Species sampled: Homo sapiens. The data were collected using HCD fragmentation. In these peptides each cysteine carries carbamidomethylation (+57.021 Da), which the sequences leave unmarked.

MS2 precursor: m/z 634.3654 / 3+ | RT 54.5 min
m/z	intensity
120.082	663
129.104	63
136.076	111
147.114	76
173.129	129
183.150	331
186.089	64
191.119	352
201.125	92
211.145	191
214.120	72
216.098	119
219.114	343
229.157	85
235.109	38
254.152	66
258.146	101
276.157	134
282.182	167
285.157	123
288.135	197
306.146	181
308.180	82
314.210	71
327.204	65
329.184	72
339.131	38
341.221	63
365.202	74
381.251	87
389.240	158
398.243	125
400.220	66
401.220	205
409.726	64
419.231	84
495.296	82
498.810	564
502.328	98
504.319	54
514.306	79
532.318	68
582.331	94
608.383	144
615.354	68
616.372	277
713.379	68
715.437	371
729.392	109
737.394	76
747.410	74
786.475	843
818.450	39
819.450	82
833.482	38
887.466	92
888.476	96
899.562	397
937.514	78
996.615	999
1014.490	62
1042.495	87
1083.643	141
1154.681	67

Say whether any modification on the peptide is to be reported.
No, nothing to report.

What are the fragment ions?
147.11 [y1 +K], 276.16 [y2 +E], 389.24 [y3 +L], 502.33 [y4 +L], 616.37 [y5 +N], 715.44 [y6 +V], 786.48 [y7 +A], 899.56 [y8 +L], 996.62 [y9 +P], 498.81 [y9^2], 1083.64 [y10 +S], 1154.68 [y11 +A], 219.11 [b2 +FA], 306.15 [b3 +S], 419.23 [b4 +I], 532.32 [b5 +L], 747.41 [b7 +TN], 818.45 [b8 +A], 129.10 [y1-18], 258.15 [y2-18], 833.48 [y16-17^2], 288.14 [b3-18], 401.22 [b4-18], 514.31 [b5-18], 615.35 [b6-18], 729.39 [b7-18], 887.47 [b9-18], 191.12 [a2], 504.32 [a5], 173.13 [internal SI-28], 183.15 [internal PL-28], 186.09 [internal NA], 201.13 [internal SI], 211.15 [internal PL], 214.12 [internal VN], 216.10 [internal TN], 282.18 [internal PLA], 285.16 [internal AVN], 314.21 [internal SIL], 327.20 [internal VNL], 329.18 [internal LTN], 341.22 [internal NLL], 381.25 [internal PLAV], 398.24 [internal LAVN], 400.22 [internal LTNA], 495.30 [internal PLAVN], 608.38 [internal PLAVNL], 120.08 [Imm-F], 888.48 [b9-18 M+1]

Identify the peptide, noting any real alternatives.
FASILTNASPLAVNLLEK
Confidence: confident, 99%